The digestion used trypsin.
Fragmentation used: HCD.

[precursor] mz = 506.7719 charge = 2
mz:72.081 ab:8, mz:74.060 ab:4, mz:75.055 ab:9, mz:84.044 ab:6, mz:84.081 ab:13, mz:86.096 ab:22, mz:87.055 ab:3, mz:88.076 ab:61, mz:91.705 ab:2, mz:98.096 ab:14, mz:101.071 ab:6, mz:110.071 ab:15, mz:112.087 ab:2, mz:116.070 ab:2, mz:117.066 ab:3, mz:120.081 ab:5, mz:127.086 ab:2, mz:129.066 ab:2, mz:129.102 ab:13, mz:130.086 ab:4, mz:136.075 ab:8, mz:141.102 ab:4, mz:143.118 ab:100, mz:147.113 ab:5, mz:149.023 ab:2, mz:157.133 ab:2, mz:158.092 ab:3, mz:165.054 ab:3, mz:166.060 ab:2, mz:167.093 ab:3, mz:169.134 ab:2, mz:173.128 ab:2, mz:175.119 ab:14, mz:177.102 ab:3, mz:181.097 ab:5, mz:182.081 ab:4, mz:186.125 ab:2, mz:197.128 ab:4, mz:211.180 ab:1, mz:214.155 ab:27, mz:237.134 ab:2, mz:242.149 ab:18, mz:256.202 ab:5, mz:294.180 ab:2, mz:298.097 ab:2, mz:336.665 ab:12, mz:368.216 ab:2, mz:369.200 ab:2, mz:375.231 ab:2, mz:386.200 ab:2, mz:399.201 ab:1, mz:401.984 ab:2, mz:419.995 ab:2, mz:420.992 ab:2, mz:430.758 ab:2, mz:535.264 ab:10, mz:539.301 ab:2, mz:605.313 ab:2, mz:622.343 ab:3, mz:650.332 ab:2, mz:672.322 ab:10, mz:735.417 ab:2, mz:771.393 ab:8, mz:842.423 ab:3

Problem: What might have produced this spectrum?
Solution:
1. (+57.02)-IAVHC(+57.02)TVR	good

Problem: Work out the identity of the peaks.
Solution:
a1	143.118
a2	214.155
immonium L/I	86.096
b2	242.149
immonium H	110.071
y1	175.119
y5 2+	336.665
y4	535.264
y5	672.322
immonium V	72.081
y6	771.393
immonium T	74.060
y1-NH3	158.092
y7	842.423
int(VH)	237.134
immonium R-NH3	112.087
y6 2+	386.200
y3	375.231
int(HC(+57.02))	298.097

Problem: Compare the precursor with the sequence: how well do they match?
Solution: Error in ppm: +0.9 (calculated m/z 506.7715).